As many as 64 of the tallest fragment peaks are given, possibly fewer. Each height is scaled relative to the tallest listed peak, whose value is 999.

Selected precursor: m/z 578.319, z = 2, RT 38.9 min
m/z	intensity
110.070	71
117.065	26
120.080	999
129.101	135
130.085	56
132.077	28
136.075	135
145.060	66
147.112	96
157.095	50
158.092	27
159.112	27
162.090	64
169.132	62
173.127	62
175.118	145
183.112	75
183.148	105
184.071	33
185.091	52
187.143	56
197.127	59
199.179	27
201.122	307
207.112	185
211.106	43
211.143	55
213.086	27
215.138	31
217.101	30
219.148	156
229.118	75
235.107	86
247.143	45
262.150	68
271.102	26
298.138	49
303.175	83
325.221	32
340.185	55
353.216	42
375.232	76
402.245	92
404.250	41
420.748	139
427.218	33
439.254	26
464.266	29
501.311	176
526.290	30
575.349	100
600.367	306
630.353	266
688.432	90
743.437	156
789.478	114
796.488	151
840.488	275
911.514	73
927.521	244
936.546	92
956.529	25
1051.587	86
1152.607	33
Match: EVSPLEVVGAR
Certainty: 99%
Mods: none; Formula: C50H86N14O17; Explained intensity: 35%; Cleavages seen: 8 of 10; Protein: Microtubule-associated serine/threonine-protein kinase 2 (MAST2, Q6P0Q8); Position in protein: 1445-1455; Species: Homo sapiens; Order taken from the database: E1-V2, G9-A10
Labelled peaks: y1 at 175.118 | y3 at 303.175 | y4 at 402.245 | y5 at 501.311 | y6 at 630.353 | y7 at 743.437 | y8 at 840.488 | y8^2+ at 420.748 | y9 at 927.521 | y9^2+ at 464.266 | b2 at 229.118 | b5 at 526.290 | y1-NH3 at 158.092 | b2-H2O at 211.106 | b3-H2O at 298.138 | a2 at 201.122 | internal PLE at 340.185 | internal SPLE at 427.218 | internal PLEV at 439.254

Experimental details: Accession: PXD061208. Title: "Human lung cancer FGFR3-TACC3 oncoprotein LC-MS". Source species: Homo sapiens. RIPA lysis, anti-FLAG M2 bead immunoprecipitation, FASP trypsin digestion; nanoLC (C18, 60 min gradient) on Orbitrap Exploris 480 with FAIMS (-40/-60 V), DDA HCD, label-free. Conditions of this sample: strain: A549; material: cell lysate immunoprecipitate; extract: anti-FLAG immunoprecipitation. Enzyme used for proteolysis: trypsin. Acquired on Orbitrap Exploris 480 with HCD.